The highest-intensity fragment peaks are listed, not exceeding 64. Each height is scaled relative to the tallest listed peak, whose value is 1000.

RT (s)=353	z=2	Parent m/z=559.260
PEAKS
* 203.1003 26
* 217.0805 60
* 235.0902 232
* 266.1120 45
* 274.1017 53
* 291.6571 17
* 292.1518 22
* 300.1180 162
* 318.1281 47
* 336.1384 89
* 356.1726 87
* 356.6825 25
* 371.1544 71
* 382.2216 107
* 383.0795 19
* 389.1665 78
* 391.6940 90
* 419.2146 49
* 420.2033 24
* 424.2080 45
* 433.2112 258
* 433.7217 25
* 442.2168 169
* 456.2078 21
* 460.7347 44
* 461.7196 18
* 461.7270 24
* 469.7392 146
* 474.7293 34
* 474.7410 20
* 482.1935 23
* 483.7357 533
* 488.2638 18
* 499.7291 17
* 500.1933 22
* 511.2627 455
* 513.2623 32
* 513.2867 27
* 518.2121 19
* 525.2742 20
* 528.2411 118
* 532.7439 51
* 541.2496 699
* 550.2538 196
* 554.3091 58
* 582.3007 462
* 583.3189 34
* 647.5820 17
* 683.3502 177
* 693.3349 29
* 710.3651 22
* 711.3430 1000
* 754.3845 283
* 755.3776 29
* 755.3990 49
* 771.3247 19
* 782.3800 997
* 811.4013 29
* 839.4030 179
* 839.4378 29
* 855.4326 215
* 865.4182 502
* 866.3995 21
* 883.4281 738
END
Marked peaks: 235.0902 y2 +TD, 336.1384 y3 +T, 382.2216 b4, 511.2627 b5 +E, 582.3007 b6 +A, 291.6571 b6^2, 711.3430 b7 +E, 356.1726 b7^2, 782.3800 b8 +A, 391.6940 b8^2, 883.4281 b9 +T, 442.2168 b9^2, 217.0805 y2-18, 318.1281 y3-18, 389.1665 y4-18, 518.2121 y5-18, 693.3349 b7-18, 865.4182 b9-18, 866.3995 b9-17, 433.2112 b9-18^2, 483.7357 b10-18^2, 554.3091 a6, 683.3502 a7, 754.3845 a8, 855.4326 a9, 550.2538 precursor-18^2
Ranked matches: {"RGPAEAEATTD": 0.99}
Molecular formula: C44H72N14O20; Monoisotopic mass: 1116.5047 Da; Share of listed intensity explained: 75%; Backbone bonds with an ion: 6 of 10; Order not fixed by the main ion series: R1-A4, T10-D11

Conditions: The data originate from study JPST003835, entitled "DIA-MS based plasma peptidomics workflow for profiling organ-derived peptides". The material is from Mus musculus. Conditions of this sample: material: kidney; extract: endogenous peptide extract. The peptides under study were measured in the absence of a protease digestion step. Data were collected on timsTOF HT.